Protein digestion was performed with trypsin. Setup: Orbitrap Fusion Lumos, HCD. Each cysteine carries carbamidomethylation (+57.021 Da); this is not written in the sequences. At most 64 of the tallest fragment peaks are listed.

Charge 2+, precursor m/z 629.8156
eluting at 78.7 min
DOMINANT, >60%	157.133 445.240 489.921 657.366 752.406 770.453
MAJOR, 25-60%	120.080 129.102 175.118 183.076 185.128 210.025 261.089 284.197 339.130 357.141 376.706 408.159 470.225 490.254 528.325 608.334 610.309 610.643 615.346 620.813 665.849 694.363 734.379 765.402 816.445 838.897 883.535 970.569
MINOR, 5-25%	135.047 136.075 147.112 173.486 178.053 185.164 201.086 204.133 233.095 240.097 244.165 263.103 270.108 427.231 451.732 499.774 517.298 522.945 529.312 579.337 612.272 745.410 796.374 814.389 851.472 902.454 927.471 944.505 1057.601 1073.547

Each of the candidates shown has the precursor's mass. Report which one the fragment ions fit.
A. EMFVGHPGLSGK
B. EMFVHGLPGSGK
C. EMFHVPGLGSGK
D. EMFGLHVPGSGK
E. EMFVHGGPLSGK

B, i.e. EMFVHGLPGSGK.

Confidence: 99%
Interpreted peaks:
147.112 y1
204.133 y2
445.240 y5
615.346 y7
752.406 y8
376.706 y8^2+
851.472 y9
499.774 y10^2+
261.089 b2
408.159 b3
814.389 b7
129.102 y1-H2O
427.231 y5-H2O
796.374 b7-H2O
233.095 a2
620.813 precursor-H2O^2+
120.080 immonium F